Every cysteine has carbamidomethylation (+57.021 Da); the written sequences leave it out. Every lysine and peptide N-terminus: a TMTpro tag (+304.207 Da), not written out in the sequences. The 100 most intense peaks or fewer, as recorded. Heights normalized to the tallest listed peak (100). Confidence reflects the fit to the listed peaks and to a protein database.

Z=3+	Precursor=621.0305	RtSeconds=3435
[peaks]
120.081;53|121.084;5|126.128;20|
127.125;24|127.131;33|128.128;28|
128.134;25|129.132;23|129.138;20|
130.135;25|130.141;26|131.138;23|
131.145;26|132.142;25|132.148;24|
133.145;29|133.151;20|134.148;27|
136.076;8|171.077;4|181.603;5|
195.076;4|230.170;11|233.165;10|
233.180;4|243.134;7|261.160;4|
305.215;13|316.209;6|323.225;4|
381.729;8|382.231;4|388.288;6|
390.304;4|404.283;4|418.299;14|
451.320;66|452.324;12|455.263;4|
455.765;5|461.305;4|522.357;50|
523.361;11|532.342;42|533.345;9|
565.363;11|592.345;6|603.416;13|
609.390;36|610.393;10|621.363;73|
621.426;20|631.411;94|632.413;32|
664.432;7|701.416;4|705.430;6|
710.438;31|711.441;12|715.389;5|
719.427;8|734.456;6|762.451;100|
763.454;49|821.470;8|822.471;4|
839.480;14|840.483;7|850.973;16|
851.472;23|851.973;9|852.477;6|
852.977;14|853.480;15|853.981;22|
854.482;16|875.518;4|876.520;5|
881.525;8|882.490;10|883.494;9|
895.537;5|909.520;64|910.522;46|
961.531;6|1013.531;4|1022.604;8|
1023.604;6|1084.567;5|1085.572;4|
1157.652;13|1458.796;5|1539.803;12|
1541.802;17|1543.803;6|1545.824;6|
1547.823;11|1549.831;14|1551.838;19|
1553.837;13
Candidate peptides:
1. LNVMFIETSAK [0.99]
PTMs: only the fixed ones
Formula: C72[13C]14H143N15[15N]4O23S
Monoisotopic mass: 1860.0676 Da
Backbone bonds with an ion: 10 of 10
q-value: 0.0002
Taxon: Mus musculus
Measured neutral mass: 1860.070 Da
Specificity: one end was not made by the enzyme
Order not fixed by the main ion series: none
Peak identities: 120.081 -> imm. F | 121.084 -> imm. F M+1 | 126.128 -> reporter | 127.125 -> reporter | 127.131 -> reporter | 128.128 -> reporter | 128.134 -> reporter | 129.132 -> reporter | 129.138 -> reporter | 130.135 -> reporter | 130.141 -> reporter | 131.138 -> reporter | 131.145 -> reporter | 132.142 -> reporter | 132.148 -> reporter | 133.145 -> reporter | 133.151 -> reporter | 134.148 -> reporter | 233.165 -> internal FI-CO | 243.134 -> internal IE | 261.160 -> internal FI | 305.215 -> intact tag | 390.304 -> a(1) | 418.299 -> b(1) | 451.320 -> y(1) | 452.324 -> y(1) M+1 | 522.357 -> y(2) | 523.361 -> y(2) M+1 | 532.342 -> b(2) | 533.345 -> b(2) M+1 | 603.416 -> a(3) | 609.390 -> y(3) | 610.393 -> y(3) M+1 | 631.411 -> b(3) | 632.413 -> b(3) M+1 | 710.438 -> y(4) | 711.441 -> y(4) M+1 | 734.456 -> a(4) | 762.451 -> b(4) | 763.454 -> b(4) M+1 | 821.470 -> y(5)-H2O | 822.471 -> y(5)-H2O M+1 | 839.480 -> y(5) | 840.483 -> y(5) M+1 | 881.525 -> a(5) | 909.520 -> b(5) | 910.522 -> b(5) M+1 | 1022.604 -> b(6) | 1023.604 -> b(6) M+1

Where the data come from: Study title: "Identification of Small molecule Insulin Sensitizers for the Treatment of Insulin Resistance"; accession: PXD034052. Species sampled: Mus musculus. Reduction, alkylation, SP3 cleanup, trypsin/Lys-C digestion, TMTpro-16plex labelling, pooling, basic pH reverse-phase fractionation (24 fractions, 12 analysed), stage-tip desalting, LC-MS/MS on Orbitrap Eclipse. Sample conditions: multiplex: pooled TMTpro-16plex channels of mixed experimental conditions. Digested with trypsin. Instrument = Orbitrap Eclipse; fragmentation = HCD.